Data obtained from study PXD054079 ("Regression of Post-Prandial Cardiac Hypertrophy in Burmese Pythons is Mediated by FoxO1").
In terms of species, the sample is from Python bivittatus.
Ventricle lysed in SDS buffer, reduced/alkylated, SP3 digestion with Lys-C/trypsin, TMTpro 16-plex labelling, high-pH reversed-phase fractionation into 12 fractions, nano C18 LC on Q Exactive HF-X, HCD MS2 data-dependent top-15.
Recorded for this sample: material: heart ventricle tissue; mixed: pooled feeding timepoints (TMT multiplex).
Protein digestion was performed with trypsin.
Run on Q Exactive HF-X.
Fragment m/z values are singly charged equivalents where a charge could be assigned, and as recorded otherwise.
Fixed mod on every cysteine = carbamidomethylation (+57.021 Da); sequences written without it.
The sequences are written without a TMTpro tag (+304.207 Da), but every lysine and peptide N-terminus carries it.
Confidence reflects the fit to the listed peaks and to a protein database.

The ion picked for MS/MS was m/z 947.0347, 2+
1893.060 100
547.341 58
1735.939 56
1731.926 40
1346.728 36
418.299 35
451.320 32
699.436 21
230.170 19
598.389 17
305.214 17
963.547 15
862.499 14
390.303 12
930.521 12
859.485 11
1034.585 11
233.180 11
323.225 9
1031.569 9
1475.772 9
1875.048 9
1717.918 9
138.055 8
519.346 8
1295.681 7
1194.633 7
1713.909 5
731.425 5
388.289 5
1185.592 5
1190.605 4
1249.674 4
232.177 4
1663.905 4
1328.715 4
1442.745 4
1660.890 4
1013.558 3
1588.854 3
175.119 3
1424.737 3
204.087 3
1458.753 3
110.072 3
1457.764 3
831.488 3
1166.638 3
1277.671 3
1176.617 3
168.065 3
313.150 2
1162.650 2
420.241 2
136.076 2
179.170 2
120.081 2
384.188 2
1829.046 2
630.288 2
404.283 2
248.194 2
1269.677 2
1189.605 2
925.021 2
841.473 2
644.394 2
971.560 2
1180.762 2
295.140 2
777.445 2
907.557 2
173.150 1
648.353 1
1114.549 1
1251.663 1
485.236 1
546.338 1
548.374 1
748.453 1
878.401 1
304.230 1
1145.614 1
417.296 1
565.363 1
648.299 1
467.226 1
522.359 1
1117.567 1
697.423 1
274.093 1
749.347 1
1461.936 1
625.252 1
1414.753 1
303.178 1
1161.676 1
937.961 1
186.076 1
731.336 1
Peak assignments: y1+ at 451.320, y2+ at 598.389, y3+ at 699.436, y4+ at 862.499, y5+ at 963.547, y6+ at 1034.585, y7+ at 1162.650, y8+ at 1249.674, y9+ at 1346.728, y10+ at 1475.772, b1+ at 418.299, b2+ at 547.341, b3+ at 644.394, b4+ at 731.425, b5+ at 859.485, b6+ at 930.521, b7+ at 1031.569, b8+ at 1194.633, b9+ at 1295.681, b10+ at 1442.745, y7-NH3+ at 1145.614, y9-H2O+ at 1328.715, y10-H2O+ at 1457.764, y10-NH3+ at 1458.753, b5-H2O+ at 841.473, b7-H2O+ at 1013.558, b8-H2O+ at 1176.617, b9-H2O+ at 1277.671, b10-H2O+ at 1424.737, a1+ at 390.303, a2+ at 519.346, a5+ at 831.488, a8+ at 1166.638, a10+ at 1414.753, precursor+ at 1893.060, internal PSQ-H2O at 295.140, internal PSQ at 313.150, internal PSQA at 384.188, internal PSQAT at 485.236, internal PSQATY at 648.299, imm F at 120.081, imm Y at 136.076, tag ion at 305.214
Ranked matches:
#1 LEPSQATYTFK - 99%
Formula: C75[13C]14H139N15[15N]4O25
Calculated mass: 1892.0541 Da
Error: +0.4 ppm
Matched intensity: 66%
Bond coverage: 10 of 10
Source protein: Mannan-binding lectin serine protease 1 (MASP1, A0A9F5J7D2)
Location: 249-259
Species: Python bivittatus
Neutral mass: 1892.055 Da
Stretches of unproven order: none